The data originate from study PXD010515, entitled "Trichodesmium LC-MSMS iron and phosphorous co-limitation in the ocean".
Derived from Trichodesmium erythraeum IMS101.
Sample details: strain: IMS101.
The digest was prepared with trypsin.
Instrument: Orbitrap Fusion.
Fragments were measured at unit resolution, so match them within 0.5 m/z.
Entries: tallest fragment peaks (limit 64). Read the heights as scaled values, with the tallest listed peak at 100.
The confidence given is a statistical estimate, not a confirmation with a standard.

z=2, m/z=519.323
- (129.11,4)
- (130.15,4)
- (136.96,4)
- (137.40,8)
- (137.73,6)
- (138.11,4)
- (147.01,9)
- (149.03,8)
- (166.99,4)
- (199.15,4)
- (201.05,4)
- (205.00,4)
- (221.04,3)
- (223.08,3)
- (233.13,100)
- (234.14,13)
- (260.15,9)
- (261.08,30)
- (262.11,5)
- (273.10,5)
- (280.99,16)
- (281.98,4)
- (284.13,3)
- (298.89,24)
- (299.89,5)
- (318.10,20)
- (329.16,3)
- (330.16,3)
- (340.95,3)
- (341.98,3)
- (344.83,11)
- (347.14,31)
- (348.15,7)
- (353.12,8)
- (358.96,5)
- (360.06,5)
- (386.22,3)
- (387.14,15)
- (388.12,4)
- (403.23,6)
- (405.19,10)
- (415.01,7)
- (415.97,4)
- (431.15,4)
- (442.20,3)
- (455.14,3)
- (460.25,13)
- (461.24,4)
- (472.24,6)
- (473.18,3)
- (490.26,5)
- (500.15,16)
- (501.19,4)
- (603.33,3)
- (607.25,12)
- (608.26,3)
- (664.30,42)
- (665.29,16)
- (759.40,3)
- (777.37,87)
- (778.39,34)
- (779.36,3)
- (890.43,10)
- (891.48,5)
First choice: FLLGFLSLK
Probability: 99%
Mods: none
Elemental formula: C53H84N10O11
Monoisotopic mass: 1036.6321 Da
Matched intensity: 56%
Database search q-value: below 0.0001
Protein match: HAD-superfamily hydrolase, subfamily IA, variant 3 (Tery_0409, Q119F1)
Protein positions: 116-124
Taxon: Trichodesmium erythraeum
Precursor neutral mass: 1036.631 Da
Residues the ladder does not order: none
Peak annotations: 233.13 -> a2+, 777.37 -> y7+, 664.30 -> y6+, 347.14 -> y3+, 261.08 -> b2+, 665.29 -> y6+ M+1, 460.25 -> y4+, 607.25 -> y5+, 890.43 -> y8+, 260.15 -> y2+, 147.01 -> y1+, 403.23 -> a4+, 891.48 -> b8+, 129.11 -> y1-H2O+, 431.15 -> b4+, 461.24 -> y4+ M+1, 329.16 -> y3-H2O+, 608.26 -> y5+ M+1, 759.40 -> y7-H2O+, 442.20 -> y4-H2O+